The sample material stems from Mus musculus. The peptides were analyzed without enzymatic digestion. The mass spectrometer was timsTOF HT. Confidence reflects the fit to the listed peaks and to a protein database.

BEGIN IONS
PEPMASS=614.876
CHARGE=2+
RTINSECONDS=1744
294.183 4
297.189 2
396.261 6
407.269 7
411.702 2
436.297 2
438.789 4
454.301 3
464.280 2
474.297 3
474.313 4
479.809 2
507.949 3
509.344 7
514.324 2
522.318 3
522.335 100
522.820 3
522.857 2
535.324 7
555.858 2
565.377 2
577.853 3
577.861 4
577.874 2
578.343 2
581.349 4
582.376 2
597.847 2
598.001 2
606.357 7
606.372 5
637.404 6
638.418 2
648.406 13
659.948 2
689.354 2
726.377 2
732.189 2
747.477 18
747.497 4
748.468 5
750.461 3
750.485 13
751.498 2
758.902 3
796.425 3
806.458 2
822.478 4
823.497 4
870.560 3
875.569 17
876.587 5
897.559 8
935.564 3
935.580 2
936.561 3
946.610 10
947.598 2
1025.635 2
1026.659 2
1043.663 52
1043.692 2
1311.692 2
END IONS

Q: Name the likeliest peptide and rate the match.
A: GQPAKVLQLFK
Match probability: 0.99
Could also be: none in contention

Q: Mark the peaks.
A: 294.183 y2; 396.261 internal PAKV; 407.269 y3; 454.301 internal VLQL; 509.344 internal PAKVL; 522.335 y9^2+; 535.324 y4; 577.853 y10-NH3^2+; 581.349 b6; 606.357 precursor-NH3^2+; 637.404 internal PAKVLQ; 648.406 y5; 747.477 y6; 822.478 b8; 875.569 y7; 935.564 b9; 936.561 b9 13C; 946.610 y8; 1043.663 y9

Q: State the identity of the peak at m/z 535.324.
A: The signal at m/z 535.324 is annotated y4: the last 4 residues (QLFK), charge 1+.

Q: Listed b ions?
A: b6, b8 and b9.

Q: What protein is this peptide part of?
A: Complex III assembly factor LYRM7 (Lyrm7, Q9DA03), residues 2 to 12.